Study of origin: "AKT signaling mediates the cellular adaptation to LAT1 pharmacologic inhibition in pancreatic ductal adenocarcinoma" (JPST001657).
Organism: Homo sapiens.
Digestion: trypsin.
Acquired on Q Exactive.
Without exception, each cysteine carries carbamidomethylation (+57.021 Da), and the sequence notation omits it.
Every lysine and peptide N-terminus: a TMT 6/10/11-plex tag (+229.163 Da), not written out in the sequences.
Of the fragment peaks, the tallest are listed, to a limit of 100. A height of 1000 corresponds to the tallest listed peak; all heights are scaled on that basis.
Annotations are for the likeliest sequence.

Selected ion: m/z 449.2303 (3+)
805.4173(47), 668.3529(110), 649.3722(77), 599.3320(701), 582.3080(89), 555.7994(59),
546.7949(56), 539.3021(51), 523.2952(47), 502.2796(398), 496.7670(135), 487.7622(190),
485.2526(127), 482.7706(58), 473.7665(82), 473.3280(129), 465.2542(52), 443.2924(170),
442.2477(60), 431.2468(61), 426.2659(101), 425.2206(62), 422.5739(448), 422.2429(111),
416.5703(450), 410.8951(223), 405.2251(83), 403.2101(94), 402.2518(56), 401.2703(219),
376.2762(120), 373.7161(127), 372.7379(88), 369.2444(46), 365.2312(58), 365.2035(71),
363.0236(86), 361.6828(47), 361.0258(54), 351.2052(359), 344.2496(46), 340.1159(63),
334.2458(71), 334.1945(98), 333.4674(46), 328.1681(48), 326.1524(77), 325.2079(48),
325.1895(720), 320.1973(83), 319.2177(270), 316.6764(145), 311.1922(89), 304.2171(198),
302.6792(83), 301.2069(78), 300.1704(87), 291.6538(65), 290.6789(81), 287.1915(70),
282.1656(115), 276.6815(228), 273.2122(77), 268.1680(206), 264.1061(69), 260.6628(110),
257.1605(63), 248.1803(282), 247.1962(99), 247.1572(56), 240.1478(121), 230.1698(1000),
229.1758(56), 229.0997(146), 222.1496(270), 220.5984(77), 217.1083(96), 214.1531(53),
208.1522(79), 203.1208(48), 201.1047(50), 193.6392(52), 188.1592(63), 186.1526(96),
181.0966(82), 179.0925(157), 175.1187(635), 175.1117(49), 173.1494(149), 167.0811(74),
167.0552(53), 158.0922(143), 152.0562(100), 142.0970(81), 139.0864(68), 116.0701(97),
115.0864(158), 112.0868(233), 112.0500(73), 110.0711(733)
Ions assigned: 230.1698 cleaved tag, 110.0711 imm. H, 325.1895 b4-H3PO4++, 599.3320 y5, 175.1187 y1, 416.5703 p-H3PO4+++, 502.2796 y4, 222.1496 b2++, 112.0868 imm. R-NH3, 487.7622 b7-H3PO4++, 443.2924 b2, 229.0997 internal-PM, 158.0922 y1-NH3, 485.2526 y4-NH3, 373.7161 b5-H3PO4++, 282.1656 b3-NH3++, 422.2429 b6-H3PO4++, 668.3529 y6-H3PO4, 426.2659 b2-NH3, 403.2101 y7-H3PO4++, 582.3080 y5-NH3, 300.1704 y5++, 405.2251 y3, 290.6789 b3++, 326.1524 internal-PPM, 649.3722 b4-H3PO4, 287.1915 b1, 291.6538 y5-NH3++, 257.1605 y2-NH3, 425.2206 internal-PPMV, 201.1047 internal-PM-CO, 328.1681 internal-PMV, 805.4173 y7-H3PO4
Rank 1: GRHS[+79.9663]PPMVR
Probability: 99%
Not ruled out: n/a
Elemental formula: C51[13C]4H94N18[15N]O16PS
Monoisotopic mass: 1344.6689 Da
Intensity explained: 52%
Backbone bonds with an ion: 7 of 8
Species: Homo sapiens
Precursor neutral mass: 1344.669 Da
Cleavage: one end was not made by the enzyme
Order not fixed by the main ion series: M7-V8